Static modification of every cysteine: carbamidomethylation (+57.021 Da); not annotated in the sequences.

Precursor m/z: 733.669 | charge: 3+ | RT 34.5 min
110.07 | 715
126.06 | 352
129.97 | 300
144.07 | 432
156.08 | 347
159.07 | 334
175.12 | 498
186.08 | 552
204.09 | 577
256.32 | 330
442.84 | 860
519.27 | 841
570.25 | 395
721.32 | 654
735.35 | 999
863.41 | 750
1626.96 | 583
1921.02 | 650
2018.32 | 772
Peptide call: KYDDAQPATCSVQTDACIR (confidence 0.90)
Molecular formula: C89H143N27O34S2 | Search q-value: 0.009 | Protein match: P-type Cu(+) transporter (HMPREF9195_02061, A0AA87TE69) | Position in protein: 787-805 | Precursor neutral mass: 2197.985 Da
Matched peaks: y1 at 175.12 | y4 at 519.27 | b6 at 721.32 | y6 at 735.35 | y7 at 863.41

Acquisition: Experimental condition: material: cell pellet. The digest was prepared with trypsin. What were the spectra measured on? Q Exactive.